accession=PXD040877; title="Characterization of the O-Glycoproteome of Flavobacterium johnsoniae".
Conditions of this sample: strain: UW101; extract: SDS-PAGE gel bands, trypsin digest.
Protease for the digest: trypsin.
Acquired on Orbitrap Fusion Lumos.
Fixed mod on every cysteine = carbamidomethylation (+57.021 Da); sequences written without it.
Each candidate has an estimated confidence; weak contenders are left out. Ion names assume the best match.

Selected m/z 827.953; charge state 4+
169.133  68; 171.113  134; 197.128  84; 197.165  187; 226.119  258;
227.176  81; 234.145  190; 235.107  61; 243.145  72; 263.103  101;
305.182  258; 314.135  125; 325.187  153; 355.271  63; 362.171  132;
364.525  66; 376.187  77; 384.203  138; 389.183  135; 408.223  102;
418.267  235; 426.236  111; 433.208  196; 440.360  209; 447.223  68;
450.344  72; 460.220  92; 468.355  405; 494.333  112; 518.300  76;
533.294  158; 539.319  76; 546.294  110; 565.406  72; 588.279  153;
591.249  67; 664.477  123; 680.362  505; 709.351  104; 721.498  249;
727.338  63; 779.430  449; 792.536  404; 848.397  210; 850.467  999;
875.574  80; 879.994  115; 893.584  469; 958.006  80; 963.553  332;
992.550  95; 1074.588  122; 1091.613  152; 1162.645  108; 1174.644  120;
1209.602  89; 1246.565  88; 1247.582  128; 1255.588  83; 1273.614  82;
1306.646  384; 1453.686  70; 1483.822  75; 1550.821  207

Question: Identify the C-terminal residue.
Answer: It is lysine (K).

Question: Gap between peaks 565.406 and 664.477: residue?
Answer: The peaks are 99.071 apart, matching valine (V) with residue mass 99.068.

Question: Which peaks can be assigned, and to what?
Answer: 234.145 y2 +SK, 305.182 y3 +A, 418.267 y4 +I, 533.294 y5 +D, 680.362 y6 +F, 779.430 y7 +V, 850.467 y8 +A, 963.553 y9 +I, 1091.613 y10 +Q, 1162.645 y11 +A, 1550.821 y14 +PQY, 355.271 b3 +KII, 468.355 b4 +L, 565.406 b5 +P, 664.477 b6 +V, 721.498 b7 +G, 792.536 b8 +A, 893.584 b9 +T, 1483.822 b14, 879.994 b16^2+ +KF, 992.550 b18^2+ +PQ, 1074.588 y10-NH3, 169.133 b3-H2O^2+, 450.344 b4-H2O, 875.574 b9-H2O, 440.360 a4, 171.113 internal-AV, 197.128 internal-PV, 226.119 internal-PQ, 227.176 internal-II, 235.107 internal-YA, 243.145 internal-NK, 263.103 internal-FD, 314.135 internal-PTD, 325.187 internal-PVGA, 362.171 internal-VFD, 376.187 internal-FDI, 389.183 internal-PQY, 426.236 internal-PVGAT, 433.208 internal-AVFD, 447.223 internal-FDIA, 460.220 internal-PQYA, 588.279 internal-PQYAQ

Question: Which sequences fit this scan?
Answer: KIILPVGATPTDYNKFPQYAQIAVFDIASK [0.99]

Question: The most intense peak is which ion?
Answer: The ion y8 accounts for m/z 850.467: the last 8 residues (AVFDIASK), charge 1+.

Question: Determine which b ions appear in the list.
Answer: b3, b4, b5, b6, b7, b8, b9, b14, b16 and b18.

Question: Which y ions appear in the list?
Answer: y2, y3, y4, y5, y6, y7, y8, y9, y10, y11 and y14.

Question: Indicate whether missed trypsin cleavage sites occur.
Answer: The peptide has 2, after K1 and K15.